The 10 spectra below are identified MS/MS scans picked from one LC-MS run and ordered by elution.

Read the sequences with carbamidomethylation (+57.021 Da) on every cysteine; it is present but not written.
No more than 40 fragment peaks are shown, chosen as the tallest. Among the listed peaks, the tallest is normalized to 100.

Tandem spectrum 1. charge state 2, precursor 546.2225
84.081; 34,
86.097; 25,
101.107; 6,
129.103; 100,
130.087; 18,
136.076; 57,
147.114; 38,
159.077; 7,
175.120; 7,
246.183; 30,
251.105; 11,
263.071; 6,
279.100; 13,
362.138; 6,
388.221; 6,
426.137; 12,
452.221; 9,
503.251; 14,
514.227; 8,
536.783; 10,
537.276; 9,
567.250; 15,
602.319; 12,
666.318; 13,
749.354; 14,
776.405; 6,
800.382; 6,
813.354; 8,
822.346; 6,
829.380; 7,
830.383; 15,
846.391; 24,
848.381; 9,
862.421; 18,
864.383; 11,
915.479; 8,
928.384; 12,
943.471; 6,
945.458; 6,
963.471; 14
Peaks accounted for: 147.114 is y_1 +K, 452.221 is y_4 +GTM[Oxidation], 567.250 is y_5 +D, 666.318 is y_6 +V, 813.354 is y_7 +M[Oxidation], 928.384 is y_8 +D, 279.100 is b_2 +YD, 426.137 is b_3 +M[Oxidation], 129.103 is y_1-H2O, 130.087 is y_1-NH3, 749.354 is y_7-CH4SO, 864.383 is y_8-CH4SO, 362.138 is b_3-CH4SO, 251.105 is a_2, 514.227 is precursor-CH4SO(2+), 84.081 is immonium K-NH3, 101.107 is immonium K, 136.076 is immonium Y
Leading candidate: YDM[Oxidation]VDGTM[Oxidation]K [firm, 99%]
Elemental formula: C44H70N10O18S2
Monoisotopic mass: 1090.4311 Da
Apparently also in the isolation window: KTTGDVEDVK/2 at m/z 546.28, with 246.183 is y_2, 388.221 is b_4, 503.251 is b_5, 602.319 is b_6, 846.391 is b_8, 862.421 is y_8, 945.458 is b_9, 963.471 is y_9

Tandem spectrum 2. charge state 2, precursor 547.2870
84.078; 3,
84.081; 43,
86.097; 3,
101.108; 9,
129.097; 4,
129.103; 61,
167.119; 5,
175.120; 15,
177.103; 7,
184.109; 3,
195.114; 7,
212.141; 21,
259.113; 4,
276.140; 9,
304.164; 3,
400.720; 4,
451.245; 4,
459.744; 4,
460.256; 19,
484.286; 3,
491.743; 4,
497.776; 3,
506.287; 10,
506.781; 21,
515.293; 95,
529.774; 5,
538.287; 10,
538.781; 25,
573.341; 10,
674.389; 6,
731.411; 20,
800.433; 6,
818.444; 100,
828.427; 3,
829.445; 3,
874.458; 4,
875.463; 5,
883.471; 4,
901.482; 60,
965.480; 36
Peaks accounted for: 175.120 is y_1 +R, 304.164 is y_2 +E, 460.256 is y_4 +GV, 573.341 is y_5 +I, 674.389 is y_6 +T, 731.411 is y_7 +G, 818.444 is y_8 +S, 965.480 is y_9 +M[Oxidation], 276.140 is b_2 +KM[Oxidation], 800.433 is y_8-H2O, 400.720 is y_8-H2O(2+), 901.482 is y_9-CH4SO, 212.141 is b_2-CH4SO, 259.113 is b_2-NH3, 101.108 is a_1, 515.293 is precursor-CH4SO(2+), 538.287 is precursor-H2O(2+), 538.781 is precursor-NH3(2+), 84.081 is immonium K-NH3, 86.097 is immonium L/I
Leading candidate: KM[Oxidation]SGTIGVER [firm, 99%]
Elemental formula: C44H80N14O16S
Monoisotopic mass: 1092.5597 Da

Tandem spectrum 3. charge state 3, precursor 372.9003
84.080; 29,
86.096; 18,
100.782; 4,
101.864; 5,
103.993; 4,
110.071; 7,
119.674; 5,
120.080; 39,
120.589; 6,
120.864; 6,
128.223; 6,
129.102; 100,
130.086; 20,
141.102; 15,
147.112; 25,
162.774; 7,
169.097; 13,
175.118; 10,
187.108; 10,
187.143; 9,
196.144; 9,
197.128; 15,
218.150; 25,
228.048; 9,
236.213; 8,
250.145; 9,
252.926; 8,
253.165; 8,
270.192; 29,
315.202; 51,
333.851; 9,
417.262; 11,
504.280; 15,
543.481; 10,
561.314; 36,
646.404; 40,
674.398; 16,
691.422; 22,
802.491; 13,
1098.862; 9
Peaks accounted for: 147.112 is y_1 +K, 218.150 is y_2 +A, 315.202 is y_3 +P, 270.192 is b_2 +RL, 417.262 is b_3 +F, 561.314 is b_5 +SG, 674.398 is b_6 +L, 802.491 is b_7 +K, 129.102 is y_1-H2O, 130.086 is y_1-NH3, 253.165 is b_2-NH3, 646.404 is a_6, 141.102 is int(PA-CO), 169.097 is int(PA), 84.080 is immonium K-NH3, 86.096 is immonium L/I, 120.080 is immonium F
Leading candidate: RLFSGLKPAK [firm, 99%]
Elemental formula: C52H89N15O12
Monoisotopic mass: 1115.6815 Da

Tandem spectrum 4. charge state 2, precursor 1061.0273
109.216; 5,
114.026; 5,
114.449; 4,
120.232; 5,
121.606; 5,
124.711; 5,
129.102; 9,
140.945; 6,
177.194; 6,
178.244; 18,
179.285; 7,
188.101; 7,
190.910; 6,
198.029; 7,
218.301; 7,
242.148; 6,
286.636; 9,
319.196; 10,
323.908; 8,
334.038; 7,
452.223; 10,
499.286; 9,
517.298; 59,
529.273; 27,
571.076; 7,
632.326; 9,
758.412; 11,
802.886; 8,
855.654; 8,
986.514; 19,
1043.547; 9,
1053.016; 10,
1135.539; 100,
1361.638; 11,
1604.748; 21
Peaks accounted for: 319.196 is y_3 +ATK, 517.298 is y_5 +PT, 632.326 is y_6 +D, 986.514 is y_9 +PEK, 529.273 is b_5, 1135.539 is b_11, 1361.638 is b_13 +PE, 1604.748 is b_15 +KD, 802.886 is b_15(2+), 129.102 is y_1-H2O, 499.286 is y_5-H2O
Leading candidate: GTRVDGVYTADPEKDPTATK [good, 90%]
Elemental formula: C90H145N25O34
Monoisotopic mass: 2120.0386 Da

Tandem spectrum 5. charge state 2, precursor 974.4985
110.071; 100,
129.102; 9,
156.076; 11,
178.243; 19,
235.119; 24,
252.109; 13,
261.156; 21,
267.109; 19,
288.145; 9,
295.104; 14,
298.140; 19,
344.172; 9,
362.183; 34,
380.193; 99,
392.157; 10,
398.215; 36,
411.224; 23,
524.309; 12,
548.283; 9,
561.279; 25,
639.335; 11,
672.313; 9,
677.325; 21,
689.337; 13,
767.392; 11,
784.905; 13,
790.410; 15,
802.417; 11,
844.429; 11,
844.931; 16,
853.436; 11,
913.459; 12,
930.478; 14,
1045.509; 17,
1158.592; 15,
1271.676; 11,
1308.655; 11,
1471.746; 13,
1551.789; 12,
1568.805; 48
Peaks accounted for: 261.156 is y_2 +NK, 398.215 is y_3 +H, 561.279 is y_4 +Y, 689.337 is y_5 +Q, 802.417 is y_6 +I, 930.478 is y_7 +Q, 1045.509 is y_8 +D, 1158.592 is y_9 +I, 1271.676 is y_10 +L, 1471.746 is y_12 +AE, 1568.805 is y_13 +P, 784.905 is y_13(2+), 853.436 is y_14(2+) +H, 380.193 is b_3 +LEH, 548.283 is b_5 +PA, 677.325 is b_6 +E, 790.410 is b_7 +L, 844.429 is b_14(2+), 129.102 is y_1-H2O, 672.313 is y_5-NH3, 913.459 is y_7-NH3, 1551.789 is y_13-NH3, 844.931 is y_14-NH3(2+), 362.183 is b_3-H2O, 235.119 is int(HP), 252.109 is int(HN), 267.109 is int(EH), 298.140 is int(PAE), 411.224 is int(PAEL), 524.309 is int(PAELI), 639.335 is int(PAELID), 110.071 is immonium H
Leading candidate: LEHPAELIDQIQYHNK [firm, 99%]
Elemental formula: C87H134N24O27
Monoisotopic mass: 1946.9850 Da

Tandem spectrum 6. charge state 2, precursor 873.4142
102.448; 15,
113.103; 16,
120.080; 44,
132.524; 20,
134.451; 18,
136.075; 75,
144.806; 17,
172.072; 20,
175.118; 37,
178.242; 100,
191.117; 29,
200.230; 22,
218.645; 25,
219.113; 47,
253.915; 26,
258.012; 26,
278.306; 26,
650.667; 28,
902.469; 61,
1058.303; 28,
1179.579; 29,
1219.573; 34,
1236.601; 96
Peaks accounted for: 175.118 is y_1 +R, 902.469 is y_8, 1179.579 is y_10 +NY, 1236.601 is y_11 +G, 219.113 is b_2 +AF, 1219.573 is y_11-NH3, 191.117 is a_2, 172.072 is int(GN), 120.080 is immonium F, 136.075 is immonium Y
Leading candidate: AFYQGNYNDSQIAVR [good, 90%]
Elemental formula: C77H112N22O25
Monoisotopic mass: 1744.8169 Da

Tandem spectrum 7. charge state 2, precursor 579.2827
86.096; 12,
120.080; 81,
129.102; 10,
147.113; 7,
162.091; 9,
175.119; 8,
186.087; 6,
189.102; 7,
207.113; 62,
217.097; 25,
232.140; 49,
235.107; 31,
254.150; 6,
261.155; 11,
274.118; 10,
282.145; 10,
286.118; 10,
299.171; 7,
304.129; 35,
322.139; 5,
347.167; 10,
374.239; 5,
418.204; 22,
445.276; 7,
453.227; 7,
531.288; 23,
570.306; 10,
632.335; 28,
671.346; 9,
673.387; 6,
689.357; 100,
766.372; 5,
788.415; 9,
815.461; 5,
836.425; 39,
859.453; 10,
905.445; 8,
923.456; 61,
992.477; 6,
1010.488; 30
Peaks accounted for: 175.119 is y_1 +R, 232.140 is y_2 +G, 347.167 is y_3 +D, 418.204 is y_4 +A, 531.288 is y_5 +L, 632.335 is y_6 +T, 689.357 is y_7 +G, 836.425 is y_8 +F, 923.456 is y_9 +S, 1010.488 is y_10 +S, 235.107 is b_2 +FS, 322.139 is b_3 +S, 671.346 is y_7-H2O, 905.445 is y_9-H2O, 453.227 is y_9-H2O(2+), 992.477 is y_10-H2O, 217.097 is b_2-H2O, 304.129 is b_3-H2O, 207.113 is a_2, 86.096 is immonium L/I, 120.080 is immonium F
Leading candidate: FSSFGTLADGR [firm, 99%]
Elemental formula: C51H76N14O17
Monoisotopic mass: 1156.5513 Da

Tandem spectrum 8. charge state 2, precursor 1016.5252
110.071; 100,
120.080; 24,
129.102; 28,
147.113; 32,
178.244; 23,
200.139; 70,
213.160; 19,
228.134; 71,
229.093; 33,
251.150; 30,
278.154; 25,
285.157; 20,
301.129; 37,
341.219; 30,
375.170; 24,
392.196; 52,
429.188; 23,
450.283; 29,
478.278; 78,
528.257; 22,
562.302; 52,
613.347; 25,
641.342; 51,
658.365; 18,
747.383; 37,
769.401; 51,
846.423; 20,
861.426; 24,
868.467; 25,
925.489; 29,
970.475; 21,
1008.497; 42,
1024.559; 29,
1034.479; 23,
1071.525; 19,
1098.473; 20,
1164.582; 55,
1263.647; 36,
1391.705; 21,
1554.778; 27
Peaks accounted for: 147.113 is y_1 +K, 278.154 is y_2 +M, 392.196 is y_3 +N, 562.302 is y_5 +GI, 747.383 is y_7 +GQ, 861.426 is y_8 +N, 1008.497 is y_9 +F, 1164.582 is y_11 +GV, 1263.647 is y_12 +V, 1391.705 is y_13 +Q, 1554.778 is y_14 +Y, 846.423 is y_15(2+) +H, 228.134 is b_2 +NL, 341.219 is b_3 +L, 478.278 is b_4 +H, 641.342 is b_5 +Y, 769.401 is b_6 +Q, 868.467 is b_7 +V, 925.489 is b_8 +G, 1024.559 is b_9 +V, 129.102 is y_1-H2O, 375.170 is y_3-NH3, 200.139 is a_2, 450.283 is a_4, 613.347 is a_5, 251.150 is int(LH), 285.157 is int(QVG), 301.129 is int(HY), 429.188 is int(HYQ), 528.257 is int(HYQV), 110.071 is immonium H, 120.080 is immonium F
Leading candidate: NLLHYQVGVFNGQGINMK [firm, 99%]
Elemental formula: C91H142N26O25S
Monoisotopic mass: 2031.0360 Da

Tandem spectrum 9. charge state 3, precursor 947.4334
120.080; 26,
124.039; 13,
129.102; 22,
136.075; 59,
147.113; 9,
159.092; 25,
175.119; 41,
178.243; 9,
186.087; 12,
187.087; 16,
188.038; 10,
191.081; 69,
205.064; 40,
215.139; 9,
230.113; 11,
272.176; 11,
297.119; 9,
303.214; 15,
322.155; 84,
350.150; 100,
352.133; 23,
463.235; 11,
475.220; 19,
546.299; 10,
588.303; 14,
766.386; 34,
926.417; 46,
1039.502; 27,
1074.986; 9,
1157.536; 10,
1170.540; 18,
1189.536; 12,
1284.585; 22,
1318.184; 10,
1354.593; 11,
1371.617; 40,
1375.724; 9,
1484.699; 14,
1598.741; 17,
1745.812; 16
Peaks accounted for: 175.119 is y_1 +R, 303.214 is y_2 +K, 546.299 is y_4 +NE, 766.386 is y_6 +GY, 926.417 is y_7 +C, 1039.502 is y_8 +L, 1170.540 is y_9 +M, 1284.585 is y_10 +N, 1371.617 is y_11 +S, 1484.699 is y_12 +L, 1598.741 is y_13 +N, 1745.812 is y_14 +F, 1074.986 is y_18(2+), 1189.536 is y_20(2+) +TQ, 350.150 is b_2 +YW, 463.235 is b_3 +I, 1354.593 is y_11-NH3, 1157.536 is y_20-CH4SO(2+), 322.155 is a_2, 186.087 is int(QG), 215.139 is int(IT), 230.113 is int(TQ), 120.080 is immonium F, 136.075 is immonium Y, 159.092 is immonium W
Leading candidate: YWITQGQAM[Oxidation]FNLSNMLCGYNEKR [firm, 99%]
Elemental formula: C124H186N34O37S3
Monoisotopic mass: 2839.2880 Da

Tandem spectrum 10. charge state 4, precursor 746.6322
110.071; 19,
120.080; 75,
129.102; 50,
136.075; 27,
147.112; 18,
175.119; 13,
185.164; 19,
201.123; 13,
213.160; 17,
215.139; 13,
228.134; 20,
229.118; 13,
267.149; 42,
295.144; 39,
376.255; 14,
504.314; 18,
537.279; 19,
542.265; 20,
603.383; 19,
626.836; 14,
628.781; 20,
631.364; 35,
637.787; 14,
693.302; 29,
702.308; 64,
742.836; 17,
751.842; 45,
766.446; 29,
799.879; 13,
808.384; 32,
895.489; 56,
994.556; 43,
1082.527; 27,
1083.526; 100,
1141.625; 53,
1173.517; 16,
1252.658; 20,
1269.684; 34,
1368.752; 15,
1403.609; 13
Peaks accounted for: 147.112 is y_1 +K, 376.255 is y_3 +TK, 504.314 is y_4 +Q, 603.383 is y_5 +V, 766.446 is y_6 +Y, 895.489 is y_7 +E, 994.556 is y_8 +V, 1141.625 is y_9 +F, 1269.684 is y_10 +Q, 1368.752 is y_11 +V, 537.279 is b_5, 1173.517 is b_11, 637.787 is b_12(2+) +T, 1403.609 is b_13 +E, 702.308 is b_13(2+), 751.842 is b_14(2+) +V, 808.384 is b_15(2+) +L, 129.102 is y_1-H2O, 1252.658 is y_10-NH3, 626.836 is y_10-NH3(2+), 628.781 is b_12-H2O(2+), 693.302 is b_13-H2O(2+), 742.836 is b_14-H2O(2+), 185.164 is int(VL-CO), 201.123 is int(EV-CO), 213.160 is int(VL), 228.134 is int(VQ), 229.118 is int(EV), 110.071 is immonium H, 120.080 is immonium F, 136.075 is immonium Y
Leading candidate: DKGVHFASDTDTEVLVQFVEYVQTKK [firm, 99%]
Elemental formula: C134H207N33O44
Monoisotopic mass: 2982.4975 Da

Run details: organism=Prevotella intermedia ATCC 25611 = DSM 20706. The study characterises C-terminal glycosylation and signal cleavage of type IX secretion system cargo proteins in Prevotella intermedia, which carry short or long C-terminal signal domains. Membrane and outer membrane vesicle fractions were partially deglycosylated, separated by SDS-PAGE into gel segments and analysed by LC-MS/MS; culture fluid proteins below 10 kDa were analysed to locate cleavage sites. Conditions of this sample: strain: ATCC 25611; medium: brain-heart infusion and tryptic soy broth with hemin, vitamin K and cysteine; time: 24 h growth. Proteolysis: trypsin. Measurements were performed with Orbitrap Fusion Lumos as the instrument.